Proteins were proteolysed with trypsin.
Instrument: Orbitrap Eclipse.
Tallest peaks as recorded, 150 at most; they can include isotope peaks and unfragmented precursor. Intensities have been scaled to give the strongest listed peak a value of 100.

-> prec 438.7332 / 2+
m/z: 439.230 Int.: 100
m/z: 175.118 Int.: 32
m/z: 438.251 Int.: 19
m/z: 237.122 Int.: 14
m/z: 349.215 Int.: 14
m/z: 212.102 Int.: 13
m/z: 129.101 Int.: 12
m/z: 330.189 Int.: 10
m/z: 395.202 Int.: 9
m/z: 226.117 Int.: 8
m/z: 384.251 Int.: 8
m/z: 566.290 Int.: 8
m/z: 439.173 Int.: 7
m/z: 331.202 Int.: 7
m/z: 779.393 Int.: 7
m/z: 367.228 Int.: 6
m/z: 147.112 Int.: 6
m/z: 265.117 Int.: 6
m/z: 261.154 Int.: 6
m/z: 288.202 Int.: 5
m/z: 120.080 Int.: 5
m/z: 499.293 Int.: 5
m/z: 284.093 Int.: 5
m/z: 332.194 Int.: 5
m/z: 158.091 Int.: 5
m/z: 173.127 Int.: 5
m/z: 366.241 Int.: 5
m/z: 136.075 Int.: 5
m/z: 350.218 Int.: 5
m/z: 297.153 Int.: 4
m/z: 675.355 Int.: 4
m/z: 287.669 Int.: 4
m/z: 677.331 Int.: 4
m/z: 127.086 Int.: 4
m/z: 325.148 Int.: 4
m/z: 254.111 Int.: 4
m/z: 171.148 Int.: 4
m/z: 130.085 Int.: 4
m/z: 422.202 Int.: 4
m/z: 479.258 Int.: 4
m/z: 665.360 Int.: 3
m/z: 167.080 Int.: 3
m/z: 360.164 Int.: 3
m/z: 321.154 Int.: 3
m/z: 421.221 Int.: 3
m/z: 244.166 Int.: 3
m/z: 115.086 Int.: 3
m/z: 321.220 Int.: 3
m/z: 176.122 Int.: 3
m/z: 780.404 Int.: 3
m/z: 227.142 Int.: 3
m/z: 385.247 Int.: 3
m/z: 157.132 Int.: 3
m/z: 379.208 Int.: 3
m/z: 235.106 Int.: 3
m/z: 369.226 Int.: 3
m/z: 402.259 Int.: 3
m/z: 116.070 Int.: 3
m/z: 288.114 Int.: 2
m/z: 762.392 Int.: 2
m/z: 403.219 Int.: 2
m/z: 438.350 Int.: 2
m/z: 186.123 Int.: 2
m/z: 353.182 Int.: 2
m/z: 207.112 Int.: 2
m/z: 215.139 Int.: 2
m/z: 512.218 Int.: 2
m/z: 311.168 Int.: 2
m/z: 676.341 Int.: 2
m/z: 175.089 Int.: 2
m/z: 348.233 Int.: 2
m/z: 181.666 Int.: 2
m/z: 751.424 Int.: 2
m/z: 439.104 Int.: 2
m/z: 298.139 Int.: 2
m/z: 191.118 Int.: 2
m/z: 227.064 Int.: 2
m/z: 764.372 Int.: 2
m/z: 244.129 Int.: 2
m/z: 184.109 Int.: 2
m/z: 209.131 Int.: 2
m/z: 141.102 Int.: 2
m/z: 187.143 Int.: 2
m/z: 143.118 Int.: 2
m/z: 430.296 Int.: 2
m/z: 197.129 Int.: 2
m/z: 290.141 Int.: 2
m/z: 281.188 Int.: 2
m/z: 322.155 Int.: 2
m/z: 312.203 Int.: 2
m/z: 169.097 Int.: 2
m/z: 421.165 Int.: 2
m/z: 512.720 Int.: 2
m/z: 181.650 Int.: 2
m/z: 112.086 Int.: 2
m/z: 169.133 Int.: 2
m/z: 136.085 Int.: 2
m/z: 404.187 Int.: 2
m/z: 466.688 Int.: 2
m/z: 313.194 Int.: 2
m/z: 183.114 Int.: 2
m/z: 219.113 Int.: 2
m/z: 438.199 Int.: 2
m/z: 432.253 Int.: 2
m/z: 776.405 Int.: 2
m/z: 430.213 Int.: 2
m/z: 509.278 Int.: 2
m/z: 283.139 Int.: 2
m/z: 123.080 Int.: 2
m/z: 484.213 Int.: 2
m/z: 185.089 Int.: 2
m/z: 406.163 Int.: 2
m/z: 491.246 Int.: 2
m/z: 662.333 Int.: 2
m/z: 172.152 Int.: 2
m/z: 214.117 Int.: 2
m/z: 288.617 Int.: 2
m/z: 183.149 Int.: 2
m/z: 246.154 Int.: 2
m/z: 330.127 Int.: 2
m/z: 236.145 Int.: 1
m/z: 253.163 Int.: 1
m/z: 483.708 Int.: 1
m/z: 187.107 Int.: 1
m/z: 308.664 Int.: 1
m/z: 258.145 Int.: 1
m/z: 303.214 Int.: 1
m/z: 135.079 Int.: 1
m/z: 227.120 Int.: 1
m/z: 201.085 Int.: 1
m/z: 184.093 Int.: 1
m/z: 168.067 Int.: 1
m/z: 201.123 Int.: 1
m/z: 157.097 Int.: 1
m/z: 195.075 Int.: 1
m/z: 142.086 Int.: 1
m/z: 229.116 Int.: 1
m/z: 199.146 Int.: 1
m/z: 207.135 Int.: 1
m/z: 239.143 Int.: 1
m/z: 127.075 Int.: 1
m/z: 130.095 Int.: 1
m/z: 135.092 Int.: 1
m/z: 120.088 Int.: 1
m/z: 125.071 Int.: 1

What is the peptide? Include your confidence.
PNVSFANK
Confidence in the match: 99%

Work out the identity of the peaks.
* 147.112 = y1
* 261.154 = y2
* 332.194 = y3
* 479.258 = y4
* 566.290 = y5
* 665.360 = y6
* 779.393 = y7
* 212.102 = b2
* 311.168 = b3
* 129.101 = y1-H2O
* 130.085 = y1-NH3
* 244.129 = y2-NH3
* 195.075 = b2-NH3
* 184.109 = a2
* 430.213 = precursor-NH3++
* 120.080 = imm F

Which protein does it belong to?
Low molecular weight antigen MTB12 (mtb12, P9WIN7), residues 72 to 79.

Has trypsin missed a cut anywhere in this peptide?
None.